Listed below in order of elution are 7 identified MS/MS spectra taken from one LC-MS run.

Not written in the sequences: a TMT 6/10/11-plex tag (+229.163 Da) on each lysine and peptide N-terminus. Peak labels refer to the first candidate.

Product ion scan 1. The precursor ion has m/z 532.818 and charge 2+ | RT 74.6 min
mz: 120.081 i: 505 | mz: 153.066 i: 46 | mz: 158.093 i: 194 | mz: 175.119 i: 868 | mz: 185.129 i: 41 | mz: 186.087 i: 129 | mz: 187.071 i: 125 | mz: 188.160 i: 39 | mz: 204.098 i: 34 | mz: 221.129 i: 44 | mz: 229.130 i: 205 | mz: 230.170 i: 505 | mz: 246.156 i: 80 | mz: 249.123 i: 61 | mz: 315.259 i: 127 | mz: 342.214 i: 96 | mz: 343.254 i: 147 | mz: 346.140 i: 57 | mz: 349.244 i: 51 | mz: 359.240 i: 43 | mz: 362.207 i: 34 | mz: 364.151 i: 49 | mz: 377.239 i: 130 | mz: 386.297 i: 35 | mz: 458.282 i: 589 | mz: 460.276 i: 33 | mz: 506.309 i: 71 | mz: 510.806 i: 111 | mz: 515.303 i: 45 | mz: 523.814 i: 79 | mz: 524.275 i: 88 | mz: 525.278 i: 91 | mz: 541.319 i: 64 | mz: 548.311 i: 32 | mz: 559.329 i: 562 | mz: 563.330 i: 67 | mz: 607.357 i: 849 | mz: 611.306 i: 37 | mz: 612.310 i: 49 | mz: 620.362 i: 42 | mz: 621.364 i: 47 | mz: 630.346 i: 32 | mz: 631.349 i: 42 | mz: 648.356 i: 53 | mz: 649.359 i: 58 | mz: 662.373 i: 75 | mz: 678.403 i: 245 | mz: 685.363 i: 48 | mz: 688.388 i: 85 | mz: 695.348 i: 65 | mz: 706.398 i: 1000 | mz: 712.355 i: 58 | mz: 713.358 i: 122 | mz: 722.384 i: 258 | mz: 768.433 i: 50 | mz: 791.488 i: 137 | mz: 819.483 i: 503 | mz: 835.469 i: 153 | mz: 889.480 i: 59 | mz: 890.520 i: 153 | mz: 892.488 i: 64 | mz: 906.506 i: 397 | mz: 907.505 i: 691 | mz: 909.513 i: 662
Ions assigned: 175.119: y1+ +R, 246.156: y2+ +A, 359.240: y3+ +L, 506.309: y4+ +F, 607.357: y5+ +T, 722.384: y6+ +D, 343.254: b1+ +L, 458.282: b2+ +D, 559.329: b3+ +T, 706.398: b4+ +F, 819.483: b5+ +L, 890.520: b6+ +A, 158.093: y1-NH3+, 229.130: y2-NH3+, 342.214: y3-NH3+, 541.319: b3-H2O+, 688.388: b4-H2O+, 315.259: a1+, 678.403: a4+, 791.488: a5+, 523.814: parent-H2O++, 185.129: int. LA, 221.129: int. TF-CO, 249.123: int. TF, 346.140: int. DTF-H2O, 362.207: int. TFL, 364.151: int. DTF, 120.081: immonium F, 230.170: cleaved tag
Best match: LDTFLAR
Reliability: 99%
Also possible: -
Precursor neutral mass: 1063.621 Da

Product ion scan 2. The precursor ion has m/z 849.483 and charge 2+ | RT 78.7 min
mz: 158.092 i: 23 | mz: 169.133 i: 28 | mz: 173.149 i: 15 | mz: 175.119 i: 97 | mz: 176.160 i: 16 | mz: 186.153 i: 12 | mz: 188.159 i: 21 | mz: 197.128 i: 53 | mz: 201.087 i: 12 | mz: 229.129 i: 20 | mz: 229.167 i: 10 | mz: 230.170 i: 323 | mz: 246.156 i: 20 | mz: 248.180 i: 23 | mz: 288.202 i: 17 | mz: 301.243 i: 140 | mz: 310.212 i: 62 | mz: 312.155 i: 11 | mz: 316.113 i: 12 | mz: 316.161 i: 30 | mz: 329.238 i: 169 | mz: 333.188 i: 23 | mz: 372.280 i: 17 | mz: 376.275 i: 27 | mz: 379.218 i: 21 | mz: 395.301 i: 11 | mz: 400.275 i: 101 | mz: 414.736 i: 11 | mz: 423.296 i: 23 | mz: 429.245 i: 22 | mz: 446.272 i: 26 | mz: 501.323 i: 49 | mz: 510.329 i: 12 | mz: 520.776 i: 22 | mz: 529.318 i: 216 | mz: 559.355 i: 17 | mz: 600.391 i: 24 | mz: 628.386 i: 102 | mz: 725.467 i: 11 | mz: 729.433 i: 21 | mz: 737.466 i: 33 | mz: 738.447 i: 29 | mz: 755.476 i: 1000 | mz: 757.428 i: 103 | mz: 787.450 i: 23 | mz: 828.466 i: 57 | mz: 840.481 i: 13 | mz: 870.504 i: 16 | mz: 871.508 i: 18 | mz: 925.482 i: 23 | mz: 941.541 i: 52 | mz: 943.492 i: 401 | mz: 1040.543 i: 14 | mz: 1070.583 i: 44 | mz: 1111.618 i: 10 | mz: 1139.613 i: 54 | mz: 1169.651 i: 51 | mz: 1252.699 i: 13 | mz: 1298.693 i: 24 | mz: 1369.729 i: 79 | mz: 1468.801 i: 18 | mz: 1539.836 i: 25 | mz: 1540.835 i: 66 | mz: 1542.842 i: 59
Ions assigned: 175.119: y1+ +R, 246.156: y2+ +A, 333.188: y3+ +S, 446.272: y4+ +L, 559.355: y5+ +I, 755.476: y7+ +PV, 870.504: y8+ +D, 941.541: y9+ +A, 1070.583: y10+ +E, 1169.651: y11+ +V, 1298.693: y12+ +E, 1369.729: y13+ +A, 329.238: b1+ +V, 400.275: b2+ +A, 529.318: b3+ +E, 628.386: b4+ +V, 757.428: b5+ +E, 828.466: b6+ +A, 943.492: b7+ +D, 1040.543: b8+ +P, 1139.613: b9+ +V, 1252.699: b10+ +I, 158.092: y1-NH3+, 229.129: y2-NH3+, 316.161: y3-NH3+, 429.245: y4-NH3+, 737.466: y7-H2O+, 738.447: y7-NH3+, 925.482: b7-H2O+, 301.243: a1+, 372.280: a2+, 501.323: a3+, 600.391: a4+, 729.433: a5+, 1111.618: a9+, 840.481: parent-H2O++, 169.133: int. PV-CO, 197.128: int. PV, 201.087: int. AE, 310.212: int. PVI, 312.155: int. DPV, 316.113: int. EAD, 423.296: int. PVIL, 510.329: int. PVILS, 230.170: cleaved tag
Best match: VAEVEADPVILSAR
Reliability: 99%
Also possible: -
Precursor neutral mass: 1696.951 Da

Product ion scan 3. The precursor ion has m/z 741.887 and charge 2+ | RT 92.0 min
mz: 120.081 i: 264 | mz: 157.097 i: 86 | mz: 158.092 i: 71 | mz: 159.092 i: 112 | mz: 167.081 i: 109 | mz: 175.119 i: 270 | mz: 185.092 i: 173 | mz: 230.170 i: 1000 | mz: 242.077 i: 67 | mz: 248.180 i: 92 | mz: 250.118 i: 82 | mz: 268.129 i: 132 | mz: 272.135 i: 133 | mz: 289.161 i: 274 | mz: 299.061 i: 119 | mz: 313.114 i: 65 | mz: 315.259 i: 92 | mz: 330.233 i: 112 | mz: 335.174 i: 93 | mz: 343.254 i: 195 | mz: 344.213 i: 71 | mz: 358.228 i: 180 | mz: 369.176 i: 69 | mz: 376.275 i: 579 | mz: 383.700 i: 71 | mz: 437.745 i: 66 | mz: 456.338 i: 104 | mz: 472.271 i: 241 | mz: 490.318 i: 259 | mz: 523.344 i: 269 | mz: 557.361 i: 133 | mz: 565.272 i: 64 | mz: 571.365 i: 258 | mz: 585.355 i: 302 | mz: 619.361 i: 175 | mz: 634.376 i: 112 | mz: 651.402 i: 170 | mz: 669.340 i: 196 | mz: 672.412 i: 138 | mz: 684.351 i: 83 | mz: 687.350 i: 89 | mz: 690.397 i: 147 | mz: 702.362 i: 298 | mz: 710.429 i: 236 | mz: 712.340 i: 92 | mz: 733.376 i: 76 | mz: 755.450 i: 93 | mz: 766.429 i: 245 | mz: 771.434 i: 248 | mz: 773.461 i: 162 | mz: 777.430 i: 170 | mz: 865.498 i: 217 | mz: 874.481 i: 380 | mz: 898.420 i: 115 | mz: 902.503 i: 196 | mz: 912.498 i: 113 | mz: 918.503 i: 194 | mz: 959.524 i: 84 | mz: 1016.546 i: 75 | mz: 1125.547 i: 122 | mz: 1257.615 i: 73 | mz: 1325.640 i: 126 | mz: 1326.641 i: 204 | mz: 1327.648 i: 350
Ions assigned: 175.119: y1+ +R, 289.161: y2+ +N, 565.272: y4+ +FE, 712.340: y5+ +F, 898.420: y6+ +W, 1125.547: y8+ +NL, 358.228: b1+ +Q, 472.271: b2+ +N, 585.355: b3+ +L, 771.434: b4+ +W, 918.503: b5+ +F, 158.092: y1-NH3+, 272.135: y2-NH3+, 330.233: a1+, 557.361: a3+, 733.376: parent-NH3++, 120.081: immonium F, 159.092: immonium W, 230.170: cleaved tag
Best match: QNLWFFENR
Reliability: 99%
Also possible: -
Species: Drosophila melanogaster | Precursor neutral mass: 1481.759 Da

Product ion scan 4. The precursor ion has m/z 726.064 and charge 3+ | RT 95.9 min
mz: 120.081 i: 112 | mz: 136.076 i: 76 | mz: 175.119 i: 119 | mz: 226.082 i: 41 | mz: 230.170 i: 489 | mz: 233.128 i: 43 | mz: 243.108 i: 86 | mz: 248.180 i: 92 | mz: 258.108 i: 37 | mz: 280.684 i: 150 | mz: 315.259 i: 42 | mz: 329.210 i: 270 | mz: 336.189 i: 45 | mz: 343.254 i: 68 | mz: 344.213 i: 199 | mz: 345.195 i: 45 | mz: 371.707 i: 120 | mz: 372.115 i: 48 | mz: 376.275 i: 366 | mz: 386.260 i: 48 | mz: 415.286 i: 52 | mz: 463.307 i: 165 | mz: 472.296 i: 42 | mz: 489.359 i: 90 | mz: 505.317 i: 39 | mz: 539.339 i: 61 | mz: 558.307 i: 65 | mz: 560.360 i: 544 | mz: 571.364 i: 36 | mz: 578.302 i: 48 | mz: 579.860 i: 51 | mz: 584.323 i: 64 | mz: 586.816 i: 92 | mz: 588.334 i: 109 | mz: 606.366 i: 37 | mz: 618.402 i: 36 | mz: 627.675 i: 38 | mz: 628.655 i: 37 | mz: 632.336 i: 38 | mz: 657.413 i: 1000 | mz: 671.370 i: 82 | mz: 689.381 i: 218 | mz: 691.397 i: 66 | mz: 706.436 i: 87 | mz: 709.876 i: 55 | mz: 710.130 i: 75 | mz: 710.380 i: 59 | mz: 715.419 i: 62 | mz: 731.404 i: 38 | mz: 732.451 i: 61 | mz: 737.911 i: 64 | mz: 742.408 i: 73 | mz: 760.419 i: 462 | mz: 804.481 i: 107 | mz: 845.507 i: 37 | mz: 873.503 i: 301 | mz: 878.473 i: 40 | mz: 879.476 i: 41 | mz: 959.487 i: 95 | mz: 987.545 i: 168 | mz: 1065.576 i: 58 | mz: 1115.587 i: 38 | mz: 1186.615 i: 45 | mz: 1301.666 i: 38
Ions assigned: 376.275: y1+ +K, 463.307: y2+ +S, 560.360: y3+ +P, 280.684: y3++, 657.413: y4+ +P, 329.210: y4++, 804.481: y5+ +F, 344.213: b1+ +N, 588.334: b3+ +PF, 689.381: b4+ +T, 760.419: b5+ +A, 873.503: b6+ +L, 987.545: b7+ +N, 1301.666: b10+ +QGE, 586.816: y9-NH3++, 671.370: b4-H2O+, 742.408: b5-H2O+, 845.507: a6+, 243.108: int. NQ, 258.108: int. GEA, 120.081: immonium F, 230.170: cleaved tag
Best match: NPFTALNQGEAFPPSK
Reliability: 99%
Also possible: -
Species: Drosophila melanogaster | Precursor neutral mass: 2175.170 Da

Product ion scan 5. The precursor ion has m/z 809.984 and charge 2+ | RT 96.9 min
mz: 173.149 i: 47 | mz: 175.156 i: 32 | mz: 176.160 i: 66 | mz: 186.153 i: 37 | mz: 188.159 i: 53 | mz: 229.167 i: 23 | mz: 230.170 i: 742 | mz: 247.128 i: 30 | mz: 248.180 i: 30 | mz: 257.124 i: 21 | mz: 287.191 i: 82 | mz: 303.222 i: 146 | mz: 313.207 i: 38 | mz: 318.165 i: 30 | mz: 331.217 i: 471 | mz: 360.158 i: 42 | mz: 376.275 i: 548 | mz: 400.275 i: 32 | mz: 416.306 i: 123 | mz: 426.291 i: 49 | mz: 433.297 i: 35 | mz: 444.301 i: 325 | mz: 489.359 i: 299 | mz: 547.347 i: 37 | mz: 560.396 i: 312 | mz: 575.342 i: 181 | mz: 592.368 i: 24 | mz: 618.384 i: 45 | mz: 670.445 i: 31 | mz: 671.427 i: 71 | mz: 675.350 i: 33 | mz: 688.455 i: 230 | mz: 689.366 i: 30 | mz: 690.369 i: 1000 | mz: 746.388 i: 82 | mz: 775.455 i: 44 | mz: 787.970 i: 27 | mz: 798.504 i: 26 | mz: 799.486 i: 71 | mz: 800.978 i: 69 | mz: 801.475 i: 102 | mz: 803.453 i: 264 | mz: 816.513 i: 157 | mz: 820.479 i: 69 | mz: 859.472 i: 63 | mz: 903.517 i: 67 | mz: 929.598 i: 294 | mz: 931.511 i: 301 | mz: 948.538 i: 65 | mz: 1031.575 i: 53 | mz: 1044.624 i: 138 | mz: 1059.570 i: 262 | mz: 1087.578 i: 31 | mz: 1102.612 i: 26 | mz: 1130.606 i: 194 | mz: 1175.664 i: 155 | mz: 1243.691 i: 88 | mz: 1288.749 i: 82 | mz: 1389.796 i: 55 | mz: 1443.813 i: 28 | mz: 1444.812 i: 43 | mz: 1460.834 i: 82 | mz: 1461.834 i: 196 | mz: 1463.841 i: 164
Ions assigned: 376.275: y1+ +K, 489.359: y2+ +L, 560.396: y3+ +A, 688.455: y4+ +Q, 816.513: y5+ +Q, 929.598: y6+ +L, 1044.624: y7+ +D, 1175.664: y8+ +M, 1288.749: y9+ +I, 331.217: b1+ +T, 444.301: b2+ +I, 575.342: b3+ +M, 690.369: b4+ +D, 803.453: b5+ +L, 931.511: b6+ +Q, 1059.570: b7+ +Q, 1130.606: b8+ +A, 1243.691: b9+ +L, 670.445: y4-H2O+, 671.427: y4-NH3+, 799.486: y5-NH3+, 426.291: b2-H2O+, 303.222: a1+, 416.306: a2+, 547.347: a3+, 775.455: a5+, 903.517: a6+, 1031.575: a7+, 1102.612: a8+, 800.978: parent-H2O++, 801.475: parent-NH3++, 257.124: int. QQ, 360.158: int. IMD, 230.170: cleaved tag
Best match: TIMDLQQALK
Reliability: 99%
Also possible: -
Species: Drosophila melanogaster | Precursor neutral mass: 1617.953 Da

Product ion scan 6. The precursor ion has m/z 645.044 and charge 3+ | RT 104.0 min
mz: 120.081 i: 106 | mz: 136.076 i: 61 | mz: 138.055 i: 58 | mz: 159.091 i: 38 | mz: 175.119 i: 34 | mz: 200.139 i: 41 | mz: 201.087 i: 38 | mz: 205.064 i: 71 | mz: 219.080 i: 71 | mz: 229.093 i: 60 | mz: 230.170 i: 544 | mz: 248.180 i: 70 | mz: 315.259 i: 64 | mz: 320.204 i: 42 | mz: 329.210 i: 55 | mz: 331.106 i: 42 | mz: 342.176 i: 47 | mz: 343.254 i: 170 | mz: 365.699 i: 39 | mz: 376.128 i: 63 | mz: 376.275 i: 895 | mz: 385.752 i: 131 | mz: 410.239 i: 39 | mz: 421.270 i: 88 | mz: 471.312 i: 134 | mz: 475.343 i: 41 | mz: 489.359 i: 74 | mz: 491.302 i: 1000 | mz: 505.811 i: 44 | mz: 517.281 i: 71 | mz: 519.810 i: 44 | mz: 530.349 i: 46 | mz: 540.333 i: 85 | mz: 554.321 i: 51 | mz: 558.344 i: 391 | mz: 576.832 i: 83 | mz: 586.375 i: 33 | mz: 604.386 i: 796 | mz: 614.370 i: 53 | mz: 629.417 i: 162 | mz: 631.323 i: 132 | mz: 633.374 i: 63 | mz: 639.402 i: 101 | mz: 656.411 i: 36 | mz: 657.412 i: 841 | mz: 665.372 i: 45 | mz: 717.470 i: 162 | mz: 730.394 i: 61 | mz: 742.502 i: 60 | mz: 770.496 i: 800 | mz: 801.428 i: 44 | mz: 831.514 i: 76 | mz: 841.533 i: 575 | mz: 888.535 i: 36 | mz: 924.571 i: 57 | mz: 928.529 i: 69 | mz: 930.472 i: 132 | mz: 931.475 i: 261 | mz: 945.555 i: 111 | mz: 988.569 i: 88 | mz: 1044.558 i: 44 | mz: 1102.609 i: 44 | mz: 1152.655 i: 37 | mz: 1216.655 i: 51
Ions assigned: 376.275: y1+ +K, 491.302: y2+ +D, 604.386: y3+ +I, 717.470: y4+ +L, 831.514: y5+ +N, 888.535: y6+ +G, 945.555: y7+ +G, 343.254: b1+ +I, 471.312: b2+ +Q, 558.344: b3+ +S, 657.412: b4+ +V, 770.496: b5+ +L, 841.533: b6+ +A, 988.569: b7+ +M[+15.9949], 1102.609: b9+ +GG, 1216.655: b10+ +N, 586.375: y3-H2O+, 928.529: y7-NH3+, 540.333: b3-H2O+, 639.402: b4-H2O+, 924.571: b7-CH4SO+, 1152.655: b10-CH4SO+, 315.259: a1+, 530.349: a3+, 629.417: a4+, 742.502: a5+, 205.064: int. M[+15.9949]G, 219.080: int. AM[+15.9949], 229.093: int. GGN, 342.176: int. GGNL, 376.128: int. M[+15.9949]GGN, 230.170: cleaved tag
Best match: IQSVLAM[+15.9949]GGNLIDK
Reliability: 99%
Also possible: -
Species: Drosophila melanogaster | Precursor neutral mass: 1932.110 Da

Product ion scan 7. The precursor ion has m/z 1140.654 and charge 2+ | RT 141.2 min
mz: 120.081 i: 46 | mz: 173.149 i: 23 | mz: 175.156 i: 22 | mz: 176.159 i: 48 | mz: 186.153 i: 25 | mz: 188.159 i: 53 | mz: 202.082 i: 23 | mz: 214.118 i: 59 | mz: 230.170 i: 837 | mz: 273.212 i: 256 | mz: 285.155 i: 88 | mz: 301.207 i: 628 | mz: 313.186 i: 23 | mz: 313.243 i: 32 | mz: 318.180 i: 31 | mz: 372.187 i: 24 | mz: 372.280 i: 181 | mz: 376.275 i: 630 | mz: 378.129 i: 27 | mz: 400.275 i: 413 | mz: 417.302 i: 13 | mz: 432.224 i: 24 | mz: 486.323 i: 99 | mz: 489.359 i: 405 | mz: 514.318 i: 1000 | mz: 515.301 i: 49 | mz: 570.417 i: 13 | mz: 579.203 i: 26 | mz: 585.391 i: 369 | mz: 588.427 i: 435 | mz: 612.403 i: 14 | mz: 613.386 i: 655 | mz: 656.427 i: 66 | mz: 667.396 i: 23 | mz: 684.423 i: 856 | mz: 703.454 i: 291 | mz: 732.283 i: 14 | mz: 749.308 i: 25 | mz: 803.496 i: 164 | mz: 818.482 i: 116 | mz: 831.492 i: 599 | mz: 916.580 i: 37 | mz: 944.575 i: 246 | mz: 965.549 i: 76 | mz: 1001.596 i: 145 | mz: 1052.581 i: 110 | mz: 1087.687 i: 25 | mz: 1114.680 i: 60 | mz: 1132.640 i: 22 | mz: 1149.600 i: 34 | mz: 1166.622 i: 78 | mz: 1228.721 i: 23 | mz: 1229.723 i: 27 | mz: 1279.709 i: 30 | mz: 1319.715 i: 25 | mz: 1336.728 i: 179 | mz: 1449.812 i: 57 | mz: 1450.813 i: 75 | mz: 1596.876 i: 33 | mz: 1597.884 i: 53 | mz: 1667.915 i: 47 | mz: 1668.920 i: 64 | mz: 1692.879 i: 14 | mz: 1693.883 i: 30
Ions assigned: 376.275: y1+ +K, 489.359: y2+ +L, 588.427: y3+ +V, 703.454: y4+ +D, 818.482: y5+ +D, 965.549: y6+ +F, 1052.581: y7+ +S, 1166.622: y8+ +N, 1279.709: y9+ +L, 1336.728: y10+ +G, 1449.812: y11+ +I, 1596.876: y12+ +F, 1667.915: y13+ +A, 301.207: b1+ +A, 400.275: b2+ +V, 514.318: b3+ +N, 613.386: b4+ +V, 684.423: b5+ +A, 831.492: b6+ +F, 944.575: b7+ +I, 1001.596: b8+ +G, 1114.680: b9+ +L, 1228.721: b10+ +N, 1692.879: b14+, 570.417: y3-H2O+, 1149.600: y8-NH3+, 667.396: b5-NH3+, 273.212: a1+, 372.280: a2+, 486.323: a3+, 585.391: a4+, 656.427: a5+, 803.496: a6+, 916.580: a7+, 202.082: int. NS, 214.118: int. VN, 285.155: int. NVA, 313.186: int. VNV, 318.180: int. VAF, 372.187: int. GLNS, 378.129: int. FDD, 432.224: int. NVAF, 120.081: immonium F, 230.170: cleaved tag, 1229.723: b10+ M+1, 1450.813: y11+ M+1, 1597.884: y12+ M+1, 1668.920: y13+ M+1
Best match: AVNVAFIGLNSFDDVLK
Reliability: 99%
Also possible: -
Precursor neutral mass: 2279.293 Da

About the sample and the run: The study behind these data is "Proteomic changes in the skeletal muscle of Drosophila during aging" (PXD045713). The sample was sourced from Drosophila melanogaster. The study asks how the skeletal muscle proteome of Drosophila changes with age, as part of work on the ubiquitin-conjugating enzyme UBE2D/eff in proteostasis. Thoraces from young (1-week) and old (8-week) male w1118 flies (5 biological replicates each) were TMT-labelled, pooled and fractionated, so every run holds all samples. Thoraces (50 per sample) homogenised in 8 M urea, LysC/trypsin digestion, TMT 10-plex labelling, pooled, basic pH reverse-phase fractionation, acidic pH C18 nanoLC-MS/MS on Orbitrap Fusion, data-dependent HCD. Sample conditions: run type: fraction series; strain: w1118; material: thorax (skeletal muscle), male; mixed conditions: age 1 week and 8 weeks; fraction: 7. Digestion of the proteins employed trypsin. Spectra were recorded on Orbitrap Fusion using HCD fragmentation.